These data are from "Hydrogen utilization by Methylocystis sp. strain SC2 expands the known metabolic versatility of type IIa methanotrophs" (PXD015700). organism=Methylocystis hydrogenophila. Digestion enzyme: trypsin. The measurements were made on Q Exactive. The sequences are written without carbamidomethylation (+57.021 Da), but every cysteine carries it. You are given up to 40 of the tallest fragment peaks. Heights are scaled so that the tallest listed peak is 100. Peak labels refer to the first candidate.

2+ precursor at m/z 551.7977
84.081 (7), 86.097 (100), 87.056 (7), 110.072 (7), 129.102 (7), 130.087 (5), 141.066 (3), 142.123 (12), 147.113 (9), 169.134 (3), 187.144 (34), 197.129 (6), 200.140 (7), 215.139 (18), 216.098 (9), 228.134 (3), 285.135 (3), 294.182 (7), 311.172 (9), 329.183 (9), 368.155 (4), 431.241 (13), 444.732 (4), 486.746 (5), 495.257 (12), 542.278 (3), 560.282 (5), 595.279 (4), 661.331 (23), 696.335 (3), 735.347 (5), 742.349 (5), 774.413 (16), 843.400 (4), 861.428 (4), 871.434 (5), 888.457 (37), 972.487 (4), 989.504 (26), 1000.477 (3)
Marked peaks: y_1 +K 147.11; y_2 +F 294.18; y_3 +H 431.24; y_4 +E 560.28; y_5 +T 661.33; y_6 +L 774.41; y_7 +N 888.46; y_7²⁺ 444.73; y_8 +T 989.50; y_8²⁺ 495.26; b_2 +IT 215.14; b_3 +N 329.18; y_1-H2O 129.10; y_1-NH3 130.09; y_4-H2O 542.28; y_7-NH3 871.43; y_8-NH3 972.49; y_8-NH3²⁺ 486.75; b_2-H2O 197.13; b_3-H2O 311.17; a_2 187.14; NL-CO internal 200.14; TN internal 216.10; NL internal 228.13; HF internal 285.14; TEH internal 368.16; K-NH3 immonium 84.08; L/I immonium 86.10; N immonium 87.06; H immonium 110.07
Top candidate: ITNLTEHFK
Assignment confidence: 99%
Next best: nothing close
Formula: C50H79N13O15; Calculated mass: 1101.5819 Da; Backbone bonds with an ion: 8 of 8; Protein: Small ribosomal subunit protein uS15 (rpsO, A0A3G8M2U6); Protein positions: 36-44; Stretches of unproven order: none